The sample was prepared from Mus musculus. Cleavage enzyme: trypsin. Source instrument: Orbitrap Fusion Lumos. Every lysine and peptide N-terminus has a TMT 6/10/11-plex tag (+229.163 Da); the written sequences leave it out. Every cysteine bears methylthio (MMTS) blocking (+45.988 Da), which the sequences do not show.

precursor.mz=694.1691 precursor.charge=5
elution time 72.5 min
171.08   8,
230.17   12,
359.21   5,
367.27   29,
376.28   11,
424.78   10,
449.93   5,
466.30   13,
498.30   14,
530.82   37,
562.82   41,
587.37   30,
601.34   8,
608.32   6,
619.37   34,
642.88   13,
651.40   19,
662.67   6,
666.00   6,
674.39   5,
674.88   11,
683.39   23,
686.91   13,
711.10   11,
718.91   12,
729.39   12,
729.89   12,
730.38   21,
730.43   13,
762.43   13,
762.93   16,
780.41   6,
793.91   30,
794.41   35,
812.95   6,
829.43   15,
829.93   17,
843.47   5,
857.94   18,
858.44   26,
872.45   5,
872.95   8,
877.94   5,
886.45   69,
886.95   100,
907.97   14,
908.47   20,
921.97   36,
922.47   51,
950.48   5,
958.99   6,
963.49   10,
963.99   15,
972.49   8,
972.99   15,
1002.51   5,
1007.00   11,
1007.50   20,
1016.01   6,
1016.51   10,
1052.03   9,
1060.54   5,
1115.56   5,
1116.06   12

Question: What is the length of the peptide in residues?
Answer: Length: 25 residues.

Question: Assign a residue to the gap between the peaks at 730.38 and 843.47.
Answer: Observed difference: 113.09. Matching residue: leucine or isoleucine (L/I). Residue mass: 113.08.

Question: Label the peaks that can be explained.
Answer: 376.28 = y1; 367.27 = y2(2+); 424.78 = y3(2+); 498.30 = y4(2+); 562.82 = y5(2+); 619.37 = y6(2+); 683.39 = y7(2+); 718.91 = y8(2+); 762.43 = y9(2+); 812.95 = y10(2+); 359.21 = b1; 601.34 = b3; 730.38 = b4; 843.47 = b5; 608.32 = b8(2+); 729.39 = b10(2+); 793.91 = b11(2+); 829.43 = b12(2+); 857.94 = b13(2+); 886.45 = b14(2+); 921.97 = b15(2+); 972.49 = b16(2+); 1016.01 = b17(2+); 1115.56 = b19(2+); 466.30 = y4-CH4SO(2+); 530.82 = y5-CH4SO(2+); 587.37 = y6-CH4SO(2+); 651.40 = y7-CH4SO(2+); 674.39 = y7-H2O(2+); 674.88 = y7-NH3(2+); 686.91 = y8-CH4SO(2+); 730.43 = y9-CH4SO(2+); 877.94 = b14-NH3(2+); 963.49 = b16-H2O(2+); 963.99 = b16-NH3(2+); 1007.00 = b17-H2O(2+); 1007.50 = b17-NH3(2+); 230.17 = cleaved tag; 729.89 = b10(2+) M+1; 762.93 = y9(2+) M+1; 794.41 = b11(2+) M+1; 829.93 = b12(2+) M+1; 858.44 = b13(2+) M+1; 886.95 = b14(2+) M+1; 922.47 = b15(2+) M+1; 972.99 = b16(2+) M+1; 1016.51 = b17(2+) M+1; 1116.06 = b19(2+) M+1

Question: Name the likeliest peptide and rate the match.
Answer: ELEEISERLEEAGGATSAQIEM(ox)N(deam)KK
Certainty: 98%

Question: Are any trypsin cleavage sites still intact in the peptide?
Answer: 2 missed, following R8 and K24.